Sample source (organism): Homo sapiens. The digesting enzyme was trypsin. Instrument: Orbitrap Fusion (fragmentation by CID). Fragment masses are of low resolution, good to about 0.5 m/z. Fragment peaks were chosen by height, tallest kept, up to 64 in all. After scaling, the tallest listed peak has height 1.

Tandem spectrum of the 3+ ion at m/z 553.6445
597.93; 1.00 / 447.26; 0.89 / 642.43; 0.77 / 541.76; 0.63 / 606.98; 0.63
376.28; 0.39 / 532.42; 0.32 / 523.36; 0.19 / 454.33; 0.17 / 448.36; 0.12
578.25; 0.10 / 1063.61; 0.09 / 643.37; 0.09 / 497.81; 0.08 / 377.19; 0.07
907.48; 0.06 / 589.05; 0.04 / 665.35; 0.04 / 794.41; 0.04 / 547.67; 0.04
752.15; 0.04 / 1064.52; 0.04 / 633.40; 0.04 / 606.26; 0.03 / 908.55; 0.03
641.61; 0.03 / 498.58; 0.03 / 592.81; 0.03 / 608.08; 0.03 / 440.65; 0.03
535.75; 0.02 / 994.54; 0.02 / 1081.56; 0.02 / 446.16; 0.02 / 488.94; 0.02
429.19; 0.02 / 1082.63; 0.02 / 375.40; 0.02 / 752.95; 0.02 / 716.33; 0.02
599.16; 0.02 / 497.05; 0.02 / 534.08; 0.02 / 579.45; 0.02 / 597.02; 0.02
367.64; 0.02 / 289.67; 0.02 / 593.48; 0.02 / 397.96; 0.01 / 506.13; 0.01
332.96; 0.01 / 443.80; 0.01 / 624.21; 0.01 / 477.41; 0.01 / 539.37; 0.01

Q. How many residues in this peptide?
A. Length: 12 residues.

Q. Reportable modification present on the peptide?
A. Yes, this peptide has a TMT 6/10/11-plex tag on the N-terminus and a TMT 6/10/11-plex tag on K12.

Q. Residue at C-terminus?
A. Lysine, symbol K.

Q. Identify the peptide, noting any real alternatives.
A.
  (tmt)-LYGSSGISSMAK(tmt) [almost certain, 99%]

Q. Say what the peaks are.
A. y1 376.28, y1 iso1 377.19, y2 447.26, y2 iso1 448.36, b7^2+ 454.33, b8-H2O^2+ 488.94, b8^2+ 497.81, b9-H2O^2+ 532.42, b9^2+ 541.76, parent-H2O^3+ 547.67, y3 578.25, y3 iso1 579.45, b10-H2O^2+ 597.93, b10^2+ 606.98, b11^2+ 642.43, y4 665.35, b6 794.41, b7 907.48, b7 iso1 908.55, b8 994.54, b9-H2O 1063.61, b9-H2O iso1 1064.52, b9 1081.56, b9 iso1 1082.63

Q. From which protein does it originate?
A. Protocadherin Fat 1 (FAT1, Q14517), residues 231 to 242.

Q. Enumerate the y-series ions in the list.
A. y1, y2, y3 and y4.

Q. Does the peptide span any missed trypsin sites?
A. Count: 0.

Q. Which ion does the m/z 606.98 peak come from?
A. m/z 606.98 is due to b10^2+, that is, the first 10 residues (LYGSSGISSM), charge 2+.